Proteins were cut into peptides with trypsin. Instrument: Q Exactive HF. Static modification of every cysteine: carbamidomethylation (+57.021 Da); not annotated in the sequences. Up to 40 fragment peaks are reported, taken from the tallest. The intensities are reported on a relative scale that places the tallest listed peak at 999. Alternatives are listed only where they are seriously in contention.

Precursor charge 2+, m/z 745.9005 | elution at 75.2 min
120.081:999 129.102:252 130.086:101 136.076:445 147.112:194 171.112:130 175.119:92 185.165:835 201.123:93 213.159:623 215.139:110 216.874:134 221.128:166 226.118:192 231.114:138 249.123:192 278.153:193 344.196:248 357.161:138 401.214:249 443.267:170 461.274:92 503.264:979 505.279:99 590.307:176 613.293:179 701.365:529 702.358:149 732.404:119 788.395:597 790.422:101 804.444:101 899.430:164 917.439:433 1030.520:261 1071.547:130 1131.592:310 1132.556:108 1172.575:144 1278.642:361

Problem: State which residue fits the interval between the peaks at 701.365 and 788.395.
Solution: Subtraction gives 87.030, which matches the residue mass of serine (S) (87.032).

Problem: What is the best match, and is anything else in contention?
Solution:
* VIFTLESPTPQMK	0.99

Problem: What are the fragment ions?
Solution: imm. F (120.081) | y4 (503.264) | a2 (185.165) | b2 (213.159) | y7 (788.395) | y6 (701.365) | y8 (917.439) | y11 (1278.642) | y9 (1030.520) | y1-H2O (129.102) | y1 (147.112) | y2 (278.153) | internal PQ (226.118) | internal FT (249.123) | b4-H2O (443.267) | internal FT-CO (221.128) | y8-H2O (899.430) | internal FT-H2O (231.114) | internal PQM (357.161) | internal TL (215.139) | y1-NH3 (130.086) | b4 (461.274)

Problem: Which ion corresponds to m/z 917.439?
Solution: Peak at m/z 917.439, assigned y8: the last 8 residues (ESPTPQMK), charge 1+.

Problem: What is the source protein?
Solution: Peptide ABC transporter substrate-binding protein (IGS65_006550, A0AAX1K1D8), residues 170 to 182.